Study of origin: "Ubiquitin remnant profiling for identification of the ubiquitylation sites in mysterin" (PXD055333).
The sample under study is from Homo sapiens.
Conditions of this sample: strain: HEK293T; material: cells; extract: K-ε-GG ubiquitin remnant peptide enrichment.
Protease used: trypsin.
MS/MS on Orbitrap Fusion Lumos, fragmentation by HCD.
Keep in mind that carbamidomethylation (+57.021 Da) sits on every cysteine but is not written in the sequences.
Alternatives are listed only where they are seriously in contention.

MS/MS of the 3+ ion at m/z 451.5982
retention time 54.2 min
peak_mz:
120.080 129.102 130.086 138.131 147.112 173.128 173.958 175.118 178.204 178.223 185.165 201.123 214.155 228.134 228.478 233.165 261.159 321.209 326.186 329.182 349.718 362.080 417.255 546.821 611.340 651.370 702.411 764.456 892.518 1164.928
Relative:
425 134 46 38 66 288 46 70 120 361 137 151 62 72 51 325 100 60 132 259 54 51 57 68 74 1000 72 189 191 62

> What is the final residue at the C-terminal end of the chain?
Arginine, symbol R.

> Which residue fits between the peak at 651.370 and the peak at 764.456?
Peak-to-peak difference 113.086; matches leucine or isoleucine (L/I), residue mass 113.084.

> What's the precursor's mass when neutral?
Mass (neutral) 1351.773 Da, computed as (m/z − 1.00728) × 3.

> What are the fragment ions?
| m/z | ion |
|---|---|
| 175.118 | y1 |
| 417.255 | y2 |
| 651.370 | y4 |
| 326.186 | y4(2+) |
| 764.456 | y5 |
| 892.518 | y6 |
| 546.821 | y8(2+) |
| 261.159 | b2 |
| 702.411 | b6 |
| 611.340 | y9-H2O(2+) |
| 233.165 | a2 |
| 173.128 | int. TV-CO |
| 201.123 | int. TV |
| 228.134 | int. VQ |
| 329.182 | int. TVQ |
| 120.080 | immonium F |

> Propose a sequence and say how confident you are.
  LFTVQIPHK(+114.04)R, confident, 99%

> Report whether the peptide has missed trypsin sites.
Zero.

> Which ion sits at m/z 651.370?
m/z 651.370 is due to y4, that is, the last 4 residues (PHKR), charge 1+.

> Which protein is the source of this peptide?
Guanine nucleotide-exchange factor SEC12 (PREB, Q9HCU5), residues 264 to 273.